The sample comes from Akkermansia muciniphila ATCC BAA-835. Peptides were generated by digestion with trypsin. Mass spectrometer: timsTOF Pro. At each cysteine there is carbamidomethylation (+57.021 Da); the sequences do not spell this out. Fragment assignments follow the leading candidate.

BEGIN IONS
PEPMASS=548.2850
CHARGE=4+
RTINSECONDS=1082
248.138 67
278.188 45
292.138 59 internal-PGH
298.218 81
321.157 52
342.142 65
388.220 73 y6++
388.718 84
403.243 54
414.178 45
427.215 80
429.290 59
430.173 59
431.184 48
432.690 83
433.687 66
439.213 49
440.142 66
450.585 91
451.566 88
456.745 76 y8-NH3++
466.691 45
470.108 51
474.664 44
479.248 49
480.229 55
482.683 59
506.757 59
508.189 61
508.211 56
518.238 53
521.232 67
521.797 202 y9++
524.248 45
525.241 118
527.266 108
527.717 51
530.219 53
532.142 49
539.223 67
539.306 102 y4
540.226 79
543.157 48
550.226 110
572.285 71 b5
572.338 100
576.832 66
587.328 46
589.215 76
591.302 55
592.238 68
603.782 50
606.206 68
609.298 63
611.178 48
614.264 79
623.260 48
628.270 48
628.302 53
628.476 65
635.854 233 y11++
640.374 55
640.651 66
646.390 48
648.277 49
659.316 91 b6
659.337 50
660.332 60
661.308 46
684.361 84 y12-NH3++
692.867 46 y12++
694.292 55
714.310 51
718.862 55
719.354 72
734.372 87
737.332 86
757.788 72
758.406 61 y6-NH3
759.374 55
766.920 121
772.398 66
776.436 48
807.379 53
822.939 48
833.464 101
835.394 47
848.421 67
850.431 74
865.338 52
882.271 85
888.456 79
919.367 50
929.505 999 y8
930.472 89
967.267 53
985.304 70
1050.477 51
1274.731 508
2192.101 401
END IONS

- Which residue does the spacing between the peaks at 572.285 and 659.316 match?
  Between the peaks lies a gap of 87.031, matching serine (S), for which the residue mass is 87.032.

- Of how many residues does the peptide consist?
  Number of residues: 19.

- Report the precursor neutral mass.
  Computed: 2189.111 Da. Method: (m/z − 1.00728) × 4.

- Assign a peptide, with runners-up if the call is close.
    IAICNSFNEVIPGHVHLNR (confidence 99%)

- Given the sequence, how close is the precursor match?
  The calculated m/z comes out at 548.2864, for an error of -2.5 ppm.

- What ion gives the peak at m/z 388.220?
  For m/z 388.220, the assignment is y6++: the last 6 residues (HVHLNR), charge 2+.